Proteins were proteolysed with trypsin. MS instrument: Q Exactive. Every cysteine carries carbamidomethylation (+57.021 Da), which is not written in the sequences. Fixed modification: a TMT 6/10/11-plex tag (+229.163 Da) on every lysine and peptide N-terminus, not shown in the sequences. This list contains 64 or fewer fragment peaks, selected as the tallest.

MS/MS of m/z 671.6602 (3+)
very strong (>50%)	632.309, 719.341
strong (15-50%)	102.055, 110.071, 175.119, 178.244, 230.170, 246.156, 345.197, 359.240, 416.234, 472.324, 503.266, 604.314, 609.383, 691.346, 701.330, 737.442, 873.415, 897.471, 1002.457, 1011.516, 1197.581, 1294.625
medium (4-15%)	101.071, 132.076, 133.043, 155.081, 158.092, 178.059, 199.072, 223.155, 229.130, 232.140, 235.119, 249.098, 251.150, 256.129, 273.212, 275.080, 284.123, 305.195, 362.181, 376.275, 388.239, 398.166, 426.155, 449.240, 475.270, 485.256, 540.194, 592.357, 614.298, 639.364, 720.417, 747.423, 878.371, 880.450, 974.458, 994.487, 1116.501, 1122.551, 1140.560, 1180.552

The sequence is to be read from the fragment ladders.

Precursor at m/z 671.6602 and 3+, hence neutral mass 2011.959 Da.

y series | from C-terminus | start H2O + H+ (19.018):
y1 175.119: +156.101 = R
y2 246.156: +71.037 = A
y3 359.240: +113.084 = L/I
y4 472.324: +113.084 = L/I
y5 609.383: +137.059 = H
y6 737.442: +128.059 = Q
y7 897.471: +160.029 = C(+57.02)
y8 1011.516: +114.045 = N
y9 1140.560: +129.044 = E
y10 1197.581: +57.021 = G
y11 1294.625: +97.044 = P
MH+ minus the last y ion: 718.34 = an unresolved gap

b series, N-terminal end first, starting from the mass of a proton (1.007):
b1 345.197: +344.190 = D with the terminal +229.16
b2 416.234: +71.037 = A
b3 503.266: +87.032 = S
b4 632.309: +129.043 = E
b5 719.341: +87.032 = S
b7 873.415: +154.074 = a gap that fits G + P (order open)
b8 1002.457: +129.042 = E
b9 1116.501: +114.044 = N

Match: DASESPGENCQHLLAR, calculated mass 2011.958 Da. Telling L from I takes more than these masses.

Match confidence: secure, 99%
Peak annotations: y1 175.12, y2 246.16, y3 359.24, y4 472.32, y5 609.38, y5^2+ 305.20, y6 737.44, y7 897.47, y7^2+ 449.24, y8 1011.52, y9 1140.56, y10 1197.58, y11 1294.63, b1 345.20, b2 416.23, b3 503.27, b4 632.31, b5 719.34, b7 873.42, b8 1002.46, b9 1116.50, y1-NH3 158.09, y2-NH3 229.13, y5-NH3 592.36, y6-NH3 720.42, y7-NH3 880.45, y8-NH3 994.49, y9-H2O 1122.55, y10-NH3 1180.55, b3-H2O 485.26, b4-H2O 614.30, b5-H2O 701.33, a2 388.24, a3 475.27, a4 604.31, a5 691.35, a8 974.46, PG internal 155.08, HL-CO internal 223.16, HL internal 251.15, NC internal 275.08, PGE internal 284.12, PGEN internal 398.17, CQH internal 426.16, immonium Q 101.07, immonium E 102.06, immonium H 110.07, immonium C(cam) 133.04, whole tag 230.17